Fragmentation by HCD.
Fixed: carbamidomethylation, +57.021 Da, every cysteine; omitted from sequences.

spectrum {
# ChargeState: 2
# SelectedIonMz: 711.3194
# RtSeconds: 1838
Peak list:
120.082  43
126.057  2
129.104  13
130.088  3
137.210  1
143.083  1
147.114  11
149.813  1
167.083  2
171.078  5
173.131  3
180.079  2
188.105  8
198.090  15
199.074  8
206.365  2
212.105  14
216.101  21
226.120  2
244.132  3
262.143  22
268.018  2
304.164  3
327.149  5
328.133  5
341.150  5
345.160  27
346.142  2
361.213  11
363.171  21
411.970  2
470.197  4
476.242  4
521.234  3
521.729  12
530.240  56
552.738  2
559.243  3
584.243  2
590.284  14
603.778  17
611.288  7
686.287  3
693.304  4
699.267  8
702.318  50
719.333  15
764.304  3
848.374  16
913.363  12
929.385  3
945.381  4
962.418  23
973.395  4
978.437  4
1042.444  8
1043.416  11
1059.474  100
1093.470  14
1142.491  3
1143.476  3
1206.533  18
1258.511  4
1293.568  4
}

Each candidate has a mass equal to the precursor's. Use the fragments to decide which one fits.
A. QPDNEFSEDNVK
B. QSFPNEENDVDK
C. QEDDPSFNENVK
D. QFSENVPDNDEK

Option B.

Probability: 0.99
Matched peaks: 147.114: y1 | 262.143: y2 | 361.213: y3 | 476.242: y4 | 590.284: y5 | 719.333: y6 | 848.374: y7 | 962.418: y8 | 1059.474: y9 | 530.240: y9(2+) | 1206.533: y10 | 603.778: y10(2+) | 1293.568: y11 | 216.101: b2 | 363.171: b3 | 129.104: y1-18 | 130.088: y1-17 | 244.132: y2-18 | 945.381: y8-17 | 1042.444: y9-17 | 521.234: y9-18(2+) | 521.729: y9-17(2+) | 198.090: b2-18 | 199.074: b2-17 | 345.160: b3-18 | 346.142: b3-17 | 686.287: b6-17 | 929.385: b8-17 | 1043.416: b9-18 | 1142.491: b10-18 | 1143.476: b10-17 | 1258.511: b11-17 | 188.105: a2 | 702.318: precursor-18(2+) | 212.105: internal-PN | 341.150: internal-PNE | 470.197: internal-PNEE | 699.267: internal-PNEEND | 120.082: Imm-F